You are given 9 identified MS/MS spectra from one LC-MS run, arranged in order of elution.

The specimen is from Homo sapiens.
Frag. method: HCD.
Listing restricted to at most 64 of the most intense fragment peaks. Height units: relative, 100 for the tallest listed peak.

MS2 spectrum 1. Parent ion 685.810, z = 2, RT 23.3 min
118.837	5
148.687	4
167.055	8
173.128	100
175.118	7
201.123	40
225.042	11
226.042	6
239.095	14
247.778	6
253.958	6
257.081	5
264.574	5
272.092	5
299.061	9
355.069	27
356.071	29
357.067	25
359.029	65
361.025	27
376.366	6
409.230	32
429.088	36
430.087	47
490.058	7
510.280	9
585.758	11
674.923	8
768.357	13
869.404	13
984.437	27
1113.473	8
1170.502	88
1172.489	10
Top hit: TVGEDTEETPHR, near certain
Peak assignments: 173.128 (a2); 175.118 (y1); 201.123 (b2); 409.230 (y3); 510.280 (y4); 585.758 (y10(2+)); 768.357 (y6); 869.404 (y7); 984.437 (y8); 1113.473 (y9); 1170.502 (y10)

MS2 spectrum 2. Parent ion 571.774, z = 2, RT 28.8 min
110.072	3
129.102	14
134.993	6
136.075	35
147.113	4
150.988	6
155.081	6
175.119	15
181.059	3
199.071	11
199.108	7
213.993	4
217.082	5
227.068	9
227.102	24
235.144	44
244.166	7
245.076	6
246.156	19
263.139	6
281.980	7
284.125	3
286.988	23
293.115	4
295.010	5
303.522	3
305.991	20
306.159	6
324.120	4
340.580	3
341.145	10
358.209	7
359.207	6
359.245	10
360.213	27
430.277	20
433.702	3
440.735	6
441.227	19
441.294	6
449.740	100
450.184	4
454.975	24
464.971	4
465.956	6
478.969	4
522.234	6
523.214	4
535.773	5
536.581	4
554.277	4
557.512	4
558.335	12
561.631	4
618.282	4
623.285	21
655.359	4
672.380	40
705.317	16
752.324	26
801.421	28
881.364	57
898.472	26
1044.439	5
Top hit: Q[+0.9840]DPENQALAR, near certain
Peak assignments: 175.119 (y1); 217.082 (a2); 227.068 (b2-18); 245.076 (b2); 246.156 (y2); 324.120 (b3-18); 341.145 (int(PEN)); 430.277 (y4); 440.735 (y8-18(2+)); 441.227 (y8-17(2+)); 449.740 (y8(2+)); 558.335 (y5); 672.380 (y6); 801.421 (y7); 898.472 (y8)

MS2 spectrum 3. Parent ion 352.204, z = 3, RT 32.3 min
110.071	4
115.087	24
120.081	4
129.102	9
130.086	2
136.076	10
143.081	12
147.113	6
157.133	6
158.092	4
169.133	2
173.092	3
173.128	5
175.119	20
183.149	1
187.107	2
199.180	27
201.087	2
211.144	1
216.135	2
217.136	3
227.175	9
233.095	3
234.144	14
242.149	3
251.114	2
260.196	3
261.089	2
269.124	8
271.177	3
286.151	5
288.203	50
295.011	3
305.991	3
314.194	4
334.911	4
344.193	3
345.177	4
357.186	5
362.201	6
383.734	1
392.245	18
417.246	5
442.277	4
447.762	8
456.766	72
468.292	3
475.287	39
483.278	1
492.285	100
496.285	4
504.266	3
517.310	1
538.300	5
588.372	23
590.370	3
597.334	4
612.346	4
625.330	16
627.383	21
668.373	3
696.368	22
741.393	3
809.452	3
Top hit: AAERPLEIR, near certain
Peak assignments: 115.087 (a2); 143.081 (b2); 158.092 (y1-17); 173.092 (int(AE-28)); 175.119 (y1); 183.149 (int(PL-28)); 201.087 (int(AE)); 211.144 (int(PL)); 271.177 (y2-17); 286.151 (int(ER)); 288.203 (y2); 314.194 (y5(2+)); 357.186 (int(AER)); 383.734 (y6-17(2+)); 392.245 (y6(2+)); 417.246 (y3); 447.762 (y7-18(2+)); 456.766 (y7(2+)); 483.278 (y8-18(2+)); 492.285 (y8(2+)); 496.285 (int(ERPL)); 627.383 (y5)

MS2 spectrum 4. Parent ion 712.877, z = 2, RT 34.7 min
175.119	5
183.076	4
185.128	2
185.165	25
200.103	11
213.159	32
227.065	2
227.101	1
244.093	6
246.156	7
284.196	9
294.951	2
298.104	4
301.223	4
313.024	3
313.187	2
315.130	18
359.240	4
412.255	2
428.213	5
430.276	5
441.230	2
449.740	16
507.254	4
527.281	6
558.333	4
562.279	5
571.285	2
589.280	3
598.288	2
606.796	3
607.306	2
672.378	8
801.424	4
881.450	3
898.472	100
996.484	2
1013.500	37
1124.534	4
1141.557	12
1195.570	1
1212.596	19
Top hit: VLAQDPENQALAR, near certain
Peak assignments: 175.119 (y1); 185.128 (int(LA)); 185.165 (a2); 200.103 (int(AQ)); 213.159 (b2); 227.101 (int(PE)); 244.093 (int(QD)); 246.156 (y2); 284.196 (b3); 313.187 (int(LAQ)); 315.130 (int(AQD)); 359.240 (y3); 412.255 (b4); 428.213 (int(LAQD)); 430.276 (y4); 441.230 (y8-17(2+)); 449.740 (y8(2+)); 507.254 (y9(2+)); 527.281 (b5); 558.333 (y5); 562.279 (y10-18(2+)); 571.285 (y10(2+)); 598.288 (y11-17(2+)); 606.796 (y11(2+)); 607.306 (b6-17); 672.378 (y6); 801.424 (y7); 881.450 (y8-17); 898.472 (y8); 1013.500 (y9); 1124.534 (y10-17); 1141.557 (y10); 1195.570 (y11-17); 1212.596 (y11)

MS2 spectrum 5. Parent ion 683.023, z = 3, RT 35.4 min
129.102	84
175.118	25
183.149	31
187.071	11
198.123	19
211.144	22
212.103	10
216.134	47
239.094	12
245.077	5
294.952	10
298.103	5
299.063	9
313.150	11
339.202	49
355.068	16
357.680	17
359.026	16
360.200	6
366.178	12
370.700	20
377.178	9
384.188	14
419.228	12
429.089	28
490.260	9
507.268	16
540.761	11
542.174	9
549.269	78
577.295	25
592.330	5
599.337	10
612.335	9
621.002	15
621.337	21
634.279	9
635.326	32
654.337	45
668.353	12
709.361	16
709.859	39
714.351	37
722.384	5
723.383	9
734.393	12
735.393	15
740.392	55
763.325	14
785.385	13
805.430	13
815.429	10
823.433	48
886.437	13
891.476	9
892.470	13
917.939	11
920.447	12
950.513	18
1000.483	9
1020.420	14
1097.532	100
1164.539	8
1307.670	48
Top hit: ADSKPLQPLPNTAHSISDR, near certain
Peak assignments: 175.118 (y1); 183.149 (int(PL-28)); 187.071 (b2); 198.123 (int(SK-18)); 211.144 (int(PL)); 212.103 (int(PN)); 216.134 (int(SK)); 313.150 (int(PNT)); 339.202 (int(PLQ)); 357.680 (y6(2+)); 370.700 (b7(2+)); 377.178 (y3); 384.188 (b4-18); 419.228 (b8(2+)); 490.260 (y4); 540.761 (y10-17(2+)); 549.269 (y10(2+)); 577.295 (y5); 612.335 (b6); 621.002 (y17(3+)); 621.337 (y17(3+) iso1); 654.337 (y12(2+)); 709.361 (y13-18(2+)); 709.859 (y13-17(2+)); 714.351 (y6); 722.384 (b7-18); 740.392 (b7); 785.385 (y7); 823.433 (y15(2+)); 886.437 (y8); 1000.483 (y9); 1097.532 (y10); 1307.670 (y12)

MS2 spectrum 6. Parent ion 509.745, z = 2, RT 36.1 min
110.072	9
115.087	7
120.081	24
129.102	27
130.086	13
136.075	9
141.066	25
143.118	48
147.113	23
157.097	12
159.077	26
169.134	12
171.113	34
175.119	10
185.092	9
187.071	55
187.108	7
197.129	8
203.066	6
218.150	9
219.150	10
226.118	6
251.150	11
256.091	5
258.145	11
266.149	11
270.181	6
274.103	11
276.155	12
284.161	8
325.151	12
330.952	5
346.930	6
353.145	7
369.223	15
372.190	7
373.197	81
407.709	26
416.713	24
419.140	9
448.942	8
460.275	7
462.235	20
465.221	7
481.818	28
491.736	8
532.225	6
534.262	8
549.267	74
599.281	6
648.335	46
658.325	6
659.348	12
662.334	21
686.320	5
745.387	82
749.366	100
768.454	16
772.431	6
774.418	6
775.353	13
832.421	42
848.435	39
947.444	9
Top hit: ADSPVSWEK, near certain
Peak assignments: 129.102 (y1-18); 130.086 (y1-17); 147.113 (y1); 157.097 (int(SP-28)); 159.077 (a2); 169.134 (int(PV-28)); 185.092 (int(SP)); 187.071 (b2); 187.108 (int(VS)); 197.129 (int(PV)); 203.066 (int(DS)); 256.091 (b3-18); 258.145 (y2-18); 266.149 (int(SPV-18)); 274.103 (b3); 276.155 (y2); 284.161 (int(SPV)); 353.145 (b4-18); 373.197 (y6(2+)); 407.709 (y7-18(2+)); 416.713 (y7(2+)); 462.235 (y3); 465.221 (y8-18(2+)); 549.267 (y4); 599.281 (int(PVSWE)); 648.335 (y5); 745.387 (y6); 832.421 (y7); 947.444 (y8)

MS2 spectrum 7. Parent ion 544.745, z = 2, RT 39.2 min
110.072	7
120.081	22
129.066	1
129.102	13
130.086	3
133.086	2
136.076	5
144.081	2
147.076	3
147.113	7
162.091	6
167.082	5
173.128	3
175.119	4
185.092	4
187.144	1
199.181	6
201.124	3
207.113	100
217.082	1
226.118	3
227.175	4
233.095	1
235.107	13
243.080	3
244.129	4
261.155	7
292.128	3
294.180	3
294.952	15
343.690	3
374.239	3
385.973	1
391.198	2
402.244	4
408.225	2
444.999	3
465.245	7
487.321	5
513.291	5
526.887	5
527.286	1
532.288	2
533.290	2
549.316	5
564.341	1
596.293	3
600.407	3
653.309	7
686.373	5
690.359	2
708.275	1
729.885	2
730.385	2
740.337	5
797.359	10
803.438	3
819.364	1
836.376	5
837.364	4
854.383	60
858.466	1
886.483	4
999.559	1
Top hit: SFGGSGMGNFK, near certain
Peak assignments: 120.081 (immonium F); 129.102 (y1-18); 130.086 (y1-17); 147.113 (y1); 207.113 (a2); 235.107 (b2); 292.128 (b3); 294.180 (y2); 391.198 (y3-17); 408.225 (y3); 465.245 (y4); 653.309 (y6); 740.337 (y7); 797.359 (y8); 836.376 (y9-18); 837.364 (y9-17); 854.383 (y9)

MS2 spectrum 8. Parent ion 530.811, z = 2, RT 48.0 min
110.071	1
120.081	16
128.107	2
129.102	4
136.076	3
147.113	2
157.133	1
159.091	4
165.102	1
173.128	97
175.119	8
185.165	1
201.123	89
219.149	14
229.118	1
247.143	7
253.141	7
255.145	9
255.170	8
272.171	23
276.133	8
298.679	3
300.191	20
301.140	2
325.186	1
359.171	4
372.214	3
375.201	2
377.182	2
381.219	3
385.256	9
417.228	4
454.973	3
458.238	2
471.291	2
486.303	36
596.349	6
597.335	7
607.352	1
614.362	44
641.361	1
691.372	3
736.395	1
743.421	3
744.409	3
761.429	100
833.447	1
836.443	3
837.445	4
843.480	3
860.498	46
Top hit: SLVFQTLPR, near certain
Peak assignments: 120.081 (immonium F); 173.128 (a2); 175.119 (y1); 201.123 (b2); 219.149 (int(VF-28)); 247.143 (int(VF)); 255.145 (y2-17); 272.171 (y2); 276.133 (int(FQ)); 298.679 (y5-18(2+)); 300.191 (b3); 359.171 (int(FQT-18)); 372.214 (y6-18(2+)); 375.201 (int(VFQ)); 377.182 (int(FQT)); 381.219 (y6(2+)); 385.256 (y3); 486.303 (y4); 596.349 (y5-18); 597.335 (y5-17); 614.362 (y5); 743.421 (y6-18); 744.409 (y6-17); 761.429 (y6); 860.498 (y7)

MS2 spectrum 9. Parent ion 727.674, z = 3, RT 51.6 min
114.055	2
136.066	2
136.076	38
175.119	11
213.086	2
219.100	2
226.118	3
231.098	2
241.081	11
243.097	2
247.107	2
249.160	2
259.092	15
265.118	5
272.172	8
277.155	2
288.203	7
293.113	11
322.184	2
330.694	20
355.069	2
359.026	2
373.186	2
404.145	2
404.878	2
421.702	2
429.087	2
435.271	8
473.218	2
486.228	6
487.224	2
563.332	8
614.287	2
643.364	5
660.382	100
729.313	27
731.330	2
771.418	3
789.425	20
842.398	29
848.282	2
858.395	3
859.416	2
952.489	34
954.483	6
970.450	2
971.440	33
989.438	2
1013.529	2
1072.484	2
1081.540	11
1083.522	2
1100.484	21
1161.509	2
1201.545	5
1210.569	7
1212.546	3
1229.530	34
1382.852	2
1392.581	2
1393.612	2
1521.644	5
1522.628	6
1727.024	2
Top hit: [+42.0106]-AESRQDLEEEYEPQFLR, near certain
Peak assignments: 114.055 (b1); 136.076 (immonium Y); 175.119 (y1); 226.118 (int(PQ)); 231.098 (int(EE-28)); 241.081 (int(EE-18)); 243.097 (b2); 259.092 (int(EE)); 265.118 (int(EY-28)); 288.203 (y2); 293.113 (int(EY)); 322.184 (y5-17(2+)); 330.694 (y5(2+)); 373.186 (int(PQF)); 421.702 (b7(2+)); 435.271 (y3); 486.228 (b4); 487.224 (int(SRQD)); 563.332 (y4); 614.287 (b5); 643.364 (y5-17); 660.382 (y5); 729.313 (b6); 771.418 (y6-18); 789.425 (y6); 842.398 (b7); 952.489 (y7); 971.440 (b8); 1072.484 (a9); 1081.540 (y8); 1100.484 (b9); 1210.569 (y9); 1229.530 (b10); 1392.581 (b11); 1521.644 (b12)